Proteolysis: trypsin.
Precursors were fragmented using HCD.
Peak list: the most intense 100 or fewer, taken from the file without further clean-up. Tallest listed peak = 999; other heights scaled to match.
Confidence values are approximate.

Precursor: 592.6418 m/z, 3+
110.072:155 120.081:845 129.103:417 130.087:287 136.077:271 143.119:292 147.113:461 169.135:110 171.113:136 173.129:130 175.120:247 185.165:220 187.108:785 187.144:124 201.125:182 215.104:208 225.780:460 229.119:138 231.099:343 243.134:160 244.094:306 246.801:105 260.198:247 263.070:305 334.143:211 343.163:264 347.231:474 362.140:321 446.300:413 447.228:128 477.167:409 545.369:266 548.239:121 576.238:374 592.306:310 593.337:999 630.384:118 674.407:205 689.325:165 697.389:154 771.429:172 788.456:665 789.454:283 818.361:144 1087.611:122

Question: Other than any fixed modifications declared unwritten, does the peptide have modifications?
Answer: Yes (oxidation on M4).

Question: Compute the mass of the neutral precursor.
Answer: It is 1774.904 Da, since (m/z − 1.00728) × 3 gives that value.

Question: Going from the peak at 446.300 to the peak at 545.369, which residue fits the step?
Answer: The two peaks differ by 99.069; this matches valine (V), residue mass 99.068.

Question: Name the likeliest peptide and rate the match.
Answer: DVDM[Oxidation]VIEAVNEVVSLK - 99%

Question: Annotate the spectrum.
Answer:
* 129.10 = y1-H2O
* 130.09 = y1-NH3
* 143.12 = AV-CO internal
* 147.11 = y1
* 171.11 = AV internal
* 173.13 = SL-CO internal
* 187.11 = a2
* 201.13 = SL internal
* 215.10 = b2
* 229.12 = EV internal
* 243.13 = IE internal
* 244.09 = NE internal
* 260.20 = y2
* 263.07 = DM[Oxidation] internal
* 343.16 = VNE internal
* 347.23 = y3
* 362.14 = VDM[Oxidation] internal
* 446.30 = y4
* 477.17 = b4
* 545.37 = y5
* 548.24 = a5
* 576.24 = b5
* 674.41 = y6
* 689.33 = b6
* 771.43 = y7-NH3
* 788.46 = y7
* 789.45 = y7 isotope
* 818.36 = b7
* 1087.61 = y10

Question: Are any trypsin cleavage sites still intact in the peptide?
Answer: None.

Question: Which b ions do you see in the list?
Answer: b2, b4, b5, b6 and b7.

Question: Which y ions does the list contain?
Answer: y1, y2, y3, y4, y5, y6, y7 and y10.